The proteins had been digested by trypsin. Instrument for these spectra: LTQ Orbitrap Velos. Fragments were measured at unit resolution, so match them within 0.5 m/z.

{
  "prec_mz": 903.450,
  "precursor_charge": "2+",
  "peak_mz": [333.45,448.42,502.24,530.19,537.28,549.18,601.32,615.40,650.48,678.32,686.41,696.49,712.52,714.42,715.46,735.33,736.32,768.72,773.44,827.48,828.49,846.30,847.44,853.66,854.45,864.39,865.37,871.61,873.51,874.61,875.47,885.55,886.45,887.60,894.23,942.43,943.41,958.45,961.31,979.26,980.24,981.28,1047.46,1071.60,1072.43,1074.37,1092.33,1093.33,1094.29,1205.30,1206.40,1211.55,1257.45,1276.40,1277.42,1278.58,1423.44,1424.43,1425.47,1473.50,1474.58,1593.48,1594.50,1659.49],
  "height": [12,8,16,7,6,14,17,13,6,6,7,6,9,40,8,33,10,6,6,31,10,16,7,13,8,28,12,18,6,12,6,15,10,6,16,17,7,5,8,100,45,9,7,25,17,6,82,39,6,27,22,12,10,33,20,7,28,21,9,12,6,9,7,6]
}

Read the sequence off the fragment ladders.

Precursor: m/z 903.450; charge: 2+; neutral mass: 1804.885 Da.

y ions read from the C-terminal end; the starting point is water plus a proton (19.018):
y ion 549.18: +530.16 = a gap of unknown composition
y ion 678.32: +129.14 = E
y ion 735.33: +57.01 = G
y ion 864.39: +129.06 = E
y ion 979.26: +114.87 = D
y ion 1092.33: +113.07 = L/I
y ion 1205.30: +112.97 = L/I
y ion 1276.40: +71.10 = A
y ion 1423.44: +147.04 = a gap consistent with F, or M(+15.99)
y ion 1593.48: +170.04 = possibly A + V, or G + L/I
From the final y ion to the whole peptide (MH+): 212.41 = possibly D + P, or L/I + V

Reading the b ions from the N-terminus, with a proton (1.007) as the start:
b ion 530.19: +529.18 = a gap of unknown composition
b ion 601.32: +71.13 = A
b ion 714.42: +113.10 = L/I
b ion 827.48: +113.06 = L/I
b ion 942.43: +114.95 = D
b ion 1071.60: +129.17 = E
b ion 1257.45: +185.85 = possibly W, or A + D, or E + G, or S + V
b ion 1473.50: +216.05 = possibly D + T, or E + S
b ion 1659.49: +185.99 = W
Delta (MH+ - H2O - last b): 128.39 = K/Q

Together the steps give (212.41 Da)(170.04 Da)(147.04 Da)ALLDEGE(216.05 Da)W(K/Q), with each open stretch written as its mass. Read L as L or I.

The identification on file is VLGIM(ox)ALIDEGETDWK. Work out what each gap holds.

The gap of 212.41 is VL, calculated 212.152.
The gap of 170.04 is GI, calculated 170.106.
The gap of 147.04 is M(ox), calculated 147.035.
The gap of 216.05 is TD, calculated 216.075.
Whole peptide: calculated 1804.892 Da, measured 1804.885.

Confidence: firm
Annotated peaks: a5 502.24, b5 530.19, y4 549.18, b6 601.32, y5 678.32, a7 686.41, b7-H2O 696.49, y12^2 712.52, b7 714.42, b7 iso1 715.46, y6 735.33, y6 iso1 736.32, y13^2 768.72, b8 827.48, b8 iso1 828.49, y7-H2O 846.30, y7-H2O iso1 847.44, y7 864.39, y7 iso1 865.37, precursor-H2O^2 894.23, b9 942.43, b9 iso1 943.41, y8-H2O 961.31, y8 979.26, y8 iso1 980.24, b10 1071.60, b10 iso1 1072.43, y9-H2O 1074.37, y9 1092.33, y9 iso1 1093.33, y10 1205.30, y10 iso1 1206.40, b12 1257.45, y11 1276.40, y11 iso1 1277.42, y12 1423.44, y12 iso1 1424.43, b14 1473.50, b14 iso1 1474.58, y14 1593.48, y14 iso1 1594.50, b15 1659.49